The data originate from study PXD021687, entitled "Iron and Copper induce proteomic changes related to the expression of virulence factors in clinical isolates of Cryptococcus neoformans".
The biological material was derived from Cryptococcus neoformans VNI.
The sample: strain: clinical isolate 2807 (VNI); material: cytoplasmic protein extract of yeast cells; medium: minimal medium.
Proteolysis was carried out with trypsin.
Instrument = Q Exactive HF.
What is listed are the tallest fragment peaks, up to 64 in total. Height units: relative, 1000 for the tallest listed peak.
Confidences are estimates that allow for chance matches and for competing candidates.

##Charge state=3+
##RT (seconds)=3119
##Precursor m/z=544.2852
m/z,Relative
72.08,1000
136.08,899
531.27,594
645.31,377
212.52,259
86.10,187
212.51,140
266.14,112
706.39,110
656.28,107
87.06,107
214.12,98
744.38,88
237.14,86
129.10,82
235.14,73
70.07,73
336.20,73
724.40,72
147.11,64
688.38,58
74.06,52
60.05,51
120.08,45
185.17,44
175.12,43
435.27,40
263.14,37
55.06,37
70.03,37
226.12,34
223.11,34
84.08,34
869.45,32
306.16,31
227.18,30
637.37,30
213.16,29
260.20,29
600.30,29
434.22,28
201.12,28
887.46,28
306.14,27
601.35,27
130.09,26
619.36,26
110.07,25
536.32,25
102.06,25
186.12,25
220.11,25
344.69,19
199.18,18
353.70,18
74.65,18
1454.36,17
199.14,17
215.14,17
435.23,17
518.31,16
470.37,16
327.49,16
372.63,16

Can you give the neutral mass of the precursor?
With 1.00728 as the proton mass, (m/z − 1.00728) × 3 = 1629.834 Da.

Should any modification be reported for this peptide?
No reportable modification.

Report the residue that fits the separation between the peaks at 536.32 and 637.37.
Observed difference: 101.05. Matching residue: threonine (T). Residue mass: 101.05.

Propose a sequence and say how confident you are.
VHVVTTSYVNPQMR - secure, 99%

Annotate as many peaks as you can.
72.08 → imm(V)
136.08 → imm(Y)
531.27 → y(4)
645.31 → y(5)
266.14 → y(4)++
706.39 → b(7)-H2O
87.06 → imm(N)
214.12 → internal-VN
744.38 → y(6)
237.14 → b(2)
235.14 → internal-YV-CO
70.07 → imm(P)
336.20 → b(3)
724.40 → b(7)
74.06 → imm(T)
60.05 → imm(S)
175.12 → y(1)
435.27 → b(4)
263.14 → internal-YV
226.12 → internal-PQ
869.45 → b(8)-H2O
306.16 → y(2)
637.37 → b(6)
434.22 → y(3)
201.12 → internal-VT
887.46 → b(8)
619.36 → b(6)-H2O
110.07 → imm(H)
536.32 → b(5)
186.12 → internal-VN-CO
353.70 → b(7)-H2O++
199.14 → internal-VV
435.23 → b(8)-H2O++
518.31 → b(5)-H2O

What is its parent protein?
Spermidine synthase (CNAG_03476, J9VTF4), residues 396 to 409.

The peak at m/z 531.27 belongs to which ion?
m/z 531.27 represents y(4), namely the last 4 residues (PQMR), charge 1+.